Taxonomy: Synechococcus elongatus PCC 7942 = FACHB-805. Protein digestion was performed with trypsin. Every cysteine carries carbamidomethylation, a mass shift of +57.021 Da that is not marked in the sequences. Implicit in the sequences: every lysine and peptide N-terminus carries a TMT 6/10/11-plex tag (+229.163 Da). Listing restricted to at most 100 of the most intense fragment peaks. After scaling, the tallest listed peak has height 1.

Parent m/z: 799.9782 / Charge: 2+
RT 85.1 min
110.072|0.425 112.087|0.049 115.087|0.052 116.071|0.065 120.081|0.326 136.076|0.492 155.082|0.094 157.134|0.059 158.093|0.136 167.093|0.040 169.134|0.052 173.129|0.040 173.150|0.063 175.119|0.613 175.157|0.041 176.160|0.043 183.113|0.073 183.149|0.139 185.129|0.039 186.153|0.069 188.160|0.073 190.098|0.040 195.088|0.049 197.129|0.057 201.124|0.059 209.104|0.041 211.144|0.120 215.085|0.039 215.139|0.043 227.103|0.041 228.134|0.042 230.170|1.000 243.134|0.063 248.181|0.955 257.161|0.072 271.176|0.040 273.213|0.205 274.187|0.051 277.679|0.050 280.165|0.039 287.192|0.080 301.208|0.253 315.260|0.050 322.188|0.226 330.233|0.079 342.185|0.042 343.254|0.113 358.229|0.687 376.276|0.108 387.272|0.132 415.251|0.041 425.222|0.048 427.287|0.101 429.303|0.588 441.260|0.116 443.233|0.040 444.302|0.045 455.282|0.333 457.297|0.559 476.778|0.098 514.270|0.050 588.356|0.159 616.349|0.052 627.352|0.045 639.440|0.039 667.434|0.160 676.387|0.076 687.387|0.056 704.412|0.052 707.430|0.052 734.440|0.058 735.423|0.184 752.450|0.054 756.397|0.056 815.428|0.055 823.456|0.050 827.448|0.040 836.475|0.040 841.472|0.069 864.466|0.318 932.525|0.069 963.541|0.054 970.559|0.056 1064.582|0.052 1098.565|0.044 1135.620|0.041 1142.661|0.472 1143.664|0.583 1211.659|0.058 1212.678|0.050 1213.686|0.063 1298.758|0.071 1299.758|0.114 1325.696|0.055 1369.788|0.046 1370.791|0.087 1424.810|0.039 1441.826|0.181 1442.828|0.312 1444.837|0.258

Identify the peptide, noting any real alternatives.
{"AGVPIMTALEIVR": 0.99}

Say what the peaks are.
112.09: imm. R-NH3; 158.09: y1-NH3; 175.12: y1; 230.17: intact tag; 257.16: y2-NH3; 273.21: a1; 274.19: y2; 301.21: b1; 330.23: a2; 342.19: PIM internal; 358.23: b2; 387.27: y3; 429.30: a3; 443.23: PIMT internal; 457.30: b3; 514.27: PIMTA internal; 627.35: PIMTAL internal; 639.44: a5; 667.43: b5; 932.53: y8; 970.56: b8; 1142.66: y10; 1143.66: y10 iso1; 1212.68: b10; 1213.69: b10 iso1; 1298.76: y12

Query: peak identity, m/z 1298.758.
The m/z 1298.758 peak is y12, meaning the last 12 residues (GVPIMTALEIVR), charge 1+.